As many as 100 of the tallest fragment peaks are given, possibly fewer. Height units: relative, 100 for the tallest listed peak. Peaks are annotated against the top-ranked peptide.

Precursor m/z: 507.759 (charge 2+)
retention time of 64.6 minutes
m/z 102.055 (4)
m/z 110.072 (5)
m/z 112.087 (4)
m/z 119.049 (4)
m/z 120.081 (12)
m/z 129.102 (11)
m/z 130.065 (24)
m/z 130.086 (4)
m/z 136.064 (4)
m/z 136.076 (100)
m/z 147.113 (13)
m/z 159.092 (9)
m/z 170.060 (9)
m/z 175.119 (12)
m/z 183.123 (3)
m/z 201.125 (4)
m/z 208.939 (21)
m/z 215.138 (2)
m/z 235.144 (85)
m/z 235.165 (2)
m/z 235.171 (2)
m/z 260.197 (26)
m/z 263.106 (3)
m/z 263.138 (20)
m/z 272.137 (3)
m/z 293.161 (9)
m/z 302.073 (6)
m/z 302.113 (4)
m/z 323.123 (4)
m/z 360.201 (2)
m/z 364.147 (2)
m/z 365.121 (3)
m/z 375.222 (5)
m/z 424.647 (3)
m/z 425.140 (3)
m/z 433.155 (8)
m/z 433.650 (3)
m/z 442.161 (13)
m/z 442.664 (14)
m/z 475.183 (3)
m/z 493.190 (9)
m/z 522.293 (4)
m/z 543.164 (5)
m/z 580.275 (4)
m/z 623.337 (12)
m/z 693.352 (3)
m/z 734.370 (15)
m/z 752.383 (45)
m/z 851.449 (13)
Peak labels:
147.113 → y1 +K
260.197 → y2 +L
375.222 → y3 +D
522.293 → y4 +F
623.337 → y5 +T
752.383 → y6 +E
851.449 → y7 +V
263.138 → b2 +YV
129.102 → y1-H2O
130.086 → y1-NH3
734.370 → y6-H2O
235.144 → a2
364.147 → internal TFD
493.190 → internal ETFD
102.055 → E immonium
120.081 → F immonium
136.076 → Y immonium
Proposed peptide: YVETFDLK [0.99]
PTMs: none
Calculated monoisotopic mass: 1013.5070 Da
Observed mass: 1013.503 Da
Order not fixed by the main ion series: none

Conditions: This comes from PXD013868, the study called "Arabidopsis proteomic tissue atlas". The sample derives from Arabidopsis thaliana. Experimental condition: strain: Columbia-0; genotype: wild type. Digestion: trypsin. MS/MS on Q Exactive HF, fragmentation by HCD.